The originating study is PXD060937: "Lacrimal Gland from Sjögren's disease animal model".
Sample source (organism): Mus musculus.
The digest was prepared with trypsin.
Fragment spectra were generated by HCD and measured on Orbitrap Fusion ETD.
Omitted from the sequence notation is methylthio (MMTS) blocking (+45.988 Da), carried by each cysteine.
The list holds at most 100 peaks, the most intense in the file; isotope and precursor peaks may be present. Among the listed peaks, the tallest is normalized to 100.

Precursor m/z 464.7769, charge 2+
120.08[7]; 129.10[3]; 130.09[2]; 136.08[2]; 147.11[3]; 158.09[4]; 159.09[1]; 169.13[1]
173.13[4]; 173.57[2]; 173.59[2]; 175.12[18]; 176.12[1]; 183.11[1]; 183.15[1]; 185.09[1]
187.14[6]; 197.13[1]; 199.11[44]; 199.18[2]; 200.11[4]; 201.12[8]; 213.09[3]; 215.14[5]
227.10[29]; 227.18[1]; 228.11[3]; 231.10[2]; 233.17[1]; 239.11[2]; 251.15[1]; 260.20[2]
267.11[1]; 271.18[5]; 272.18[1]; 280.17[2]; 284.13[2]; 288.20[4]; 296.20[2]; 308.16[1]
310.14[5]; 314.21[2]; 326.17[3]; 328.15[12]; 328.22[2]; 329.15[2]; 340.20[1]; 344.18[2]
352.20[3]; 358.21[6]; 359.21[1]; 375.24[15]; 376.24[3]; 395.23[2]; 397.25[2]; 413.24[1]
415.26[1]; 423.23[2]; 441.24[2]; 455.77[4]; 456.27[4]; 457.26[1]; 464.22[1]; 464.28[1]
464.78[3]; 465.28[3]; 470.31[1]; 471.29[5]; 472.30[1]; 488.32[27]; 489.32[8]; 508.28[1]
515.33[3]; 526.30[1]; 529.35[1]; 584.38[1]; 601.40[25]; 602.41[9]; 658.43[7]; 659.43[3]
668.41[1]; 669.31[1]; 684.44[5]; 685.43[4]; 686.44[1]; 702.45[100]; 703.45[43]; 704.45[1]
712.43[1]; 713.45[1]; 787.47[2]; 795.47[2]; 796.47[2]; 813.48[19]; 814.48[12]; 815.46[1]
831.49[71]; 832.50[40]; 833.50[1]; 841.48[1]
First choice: PETLLSLR
Est. probability: 99%
Modified residues: none
Formula: C41H73N11O13
Calculated mass: 927.5389 Da
Precursor error: +0.3 ppm
Share of listed intensity explained: 88%
Bond coverage: 7 of 7
From protein: Prominin-2 (Prom2, Q3UUY6)
Protein's organism: Mus musculus
Observed mass: 927.539 Da
Specificity: one end was not made by the enzyme
Order taken from the database: none
Peak assignments: 158.09 y1-NH3 | 173.13 int. LS-CO | 175.12 y1 | 176.12 y1 iso1 | 183.11 int. LS-H2O | 187.14 int. TL-CO | 197.13 int. TL-H2O | 199.11 a2 | 199.18 int. LL-CO | 200.11 a2 iso1 | 201.12 int. LS | 213.09 int. ET-H2O | 215.14 int. TL | 227.10 b2 | 227.18 int. LL | 228.11 b2 iso1 | 231.10 int. ET | 271.18 y2-NH3 | 272.18 y2-NH3 iso1 | 288.20 y2 | 296.20 int. LLS-H2O | 310.14 b3-H2O | 314.21 int. LLS | 326.17 int. ETL-H2O | 328.15 b3 | 328.22 int. TLL | 329.15 b3 iso1 | 344.18 int. ETL | 358.21 y3-NH3 | 375.24 y3 | 376.24 y3 iso1 | 413.24 a4 | 415.26 int. TLLS | 423.23 b4-H2O | 441.24 b4 | 455.77 precursor-H2O^2 | 456.27 precursor-H2O^2 iso1 | 457.26 int. ETLL | 464.78 precursor^2 | 465.28 precursor^2 iso1 | 470.31 y4-H2O | 471.29 y4-NH3 | 472.30 y4-NH3 iso1 | 488.32 y4 | 489.32 y4 iso1 | 584.38 y5-NH3 | 601.40 y5 | 602.41 y5 iso1 | 684.44 y6-H2O | 702.45 y6 | 703.45 y6 iso1 | 704.45 y6 iso2 | 813.48 y7-H2O | 814.48 y7-H2O iso1 | 831.49 y7 | 832.50 y7 iso1 | 833.50 y7 iso2